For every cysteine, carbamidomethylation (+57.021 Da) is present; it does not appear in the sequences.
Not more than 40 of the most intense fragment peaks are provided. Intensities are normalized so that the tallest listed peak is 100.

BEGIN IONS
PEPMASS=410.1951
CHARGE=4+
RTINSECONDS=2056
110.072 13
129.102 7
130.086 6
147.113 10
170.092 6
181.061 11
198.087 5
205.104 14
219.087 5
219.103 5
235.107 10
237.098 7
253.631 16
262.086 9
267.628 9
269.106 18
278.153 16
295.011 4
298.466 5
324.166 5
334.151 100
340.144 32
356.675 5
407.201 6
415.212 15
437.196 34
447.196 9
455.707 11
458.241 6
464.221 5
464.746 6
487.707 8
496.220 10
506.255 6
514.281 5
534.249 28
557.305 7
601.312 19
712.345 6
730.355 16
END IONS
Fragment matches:
147.113	y1 +K
278.153	y2 +M
415.212	y3 +H
514.281	y4 +V
601.312	y5 +S
730.355	y6 +E
496.220	y8++ +NM(ox)
269.106	b2 +MH
340.144	b3 +A
437.196	b4 +P
219.103	b4++
534.249	b5 +P
267.628	b5++
324.166	b6++ +I
129.102	y1-H2O
130.086	y1-NH3
712.345	y6-H2O
356.675	y6-H2O++
464.221	y8-CH4SO++
487.707	y8-NH3++
506.255	a5
262.086	NM(ox) internal
110.072	imm(H)
ID: MHAPPINM(ox)ESVHMK
How sure: 99%
Mods: oxidation on M8
Chemical formula: C69H112N20O20S3
Monoisotopic mass: 1636.7524 Da
Precursor error: -0.7 ppm
Intensity explained: 56%
Cleavages seen: 11 of 13
Species: Homo sapiens
Observed mass: 1636.751 Da

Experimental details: The sample was sourced from Homo sapiens. Proteins were cut into peptides with trypsin. The data were collected using HCD fragmentation.